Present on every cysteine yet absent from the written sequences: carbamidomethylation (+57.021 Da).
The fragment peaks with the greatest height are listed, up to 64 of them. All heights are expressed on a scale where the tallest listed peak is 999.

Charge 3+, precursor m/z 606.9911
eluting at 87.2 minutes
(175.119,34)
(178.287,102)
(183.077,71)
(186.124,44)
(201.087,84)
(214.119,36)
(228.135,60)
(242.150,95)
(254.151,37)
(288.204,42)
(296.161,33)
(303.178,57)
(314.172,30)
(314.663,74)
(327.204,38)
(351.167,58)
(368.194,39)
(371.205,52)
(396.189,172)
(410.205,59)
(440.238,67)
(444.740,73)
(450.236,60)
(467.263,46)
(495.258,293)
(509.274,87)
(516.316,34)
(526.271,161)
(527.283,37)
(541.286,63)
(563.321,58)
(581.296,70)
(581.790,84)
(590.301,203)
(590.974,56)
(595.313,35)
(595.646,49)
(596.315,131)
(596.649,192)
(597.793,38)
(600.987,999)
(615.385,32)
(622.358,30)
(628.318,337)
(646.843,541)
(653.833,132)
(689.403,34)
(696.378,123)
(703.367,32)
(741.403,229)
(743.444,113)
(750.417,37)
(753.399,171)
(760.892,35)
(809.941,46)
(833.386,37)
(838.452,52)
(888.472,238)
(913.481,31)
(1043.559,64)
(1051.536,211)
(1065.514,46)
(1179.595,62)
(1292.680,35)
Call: E[Methyl]GLNVLQYFISTHGAR, strong, 90%
Molecular formula: C82H127N23O24 | Calculated monoisotopic mass: 1817.9424 Da | Precursor mass error: +5.0 ppm | Intensity explained: 71% | Bond coverage: 14 of 15 | Protein match: DNA-directed RNA polymerase subunit beta' (rpoC, P0A8T8) | Measured neutral mass: 1817.951 Da | Order taken from the database: G14-A15
Matched peaks:
175.119	y1
303.178	y3
440.238	y4
541.286	y5
628.318	y6
314.663	y6 2+
741.403	y7
371.205	y7 2+
888.472	y8
444.740	y8 2+
1051.536	y9
526.271	y9 2+
1179.595	y10
590.301	y10 2+
1292.680	y11
646.843	y11 2+
696.378	y12 2+
753.399	y13 2+
809.941	y14 2+
838.452	y15 2+
201.087	b2
314.172	b3
527.283	b5
581.296	y10-H2O 2+
581.790	y10-NH3 2+
183.077	b2-H2O
296.161	b3-H2O
410.205	b4-H2O
509.274	b5-H2O
622.358	b6-H2O
750.417	b7-H2O
913.481	b8-H2O
600.987	p-H2O 3+
186.124	int. NV-CO
214.119	int. NV
228.135	int. LN
242.150	int. LQ
327.204	int. LNV

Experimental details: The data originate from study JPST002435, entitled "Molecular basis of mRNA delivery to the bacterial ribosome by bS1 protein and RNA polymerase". Sample species: Escherichia coli. Digestion protease: trypsin. Spectra from Orbitrap Fusion Lumos, fragmentation method HCD.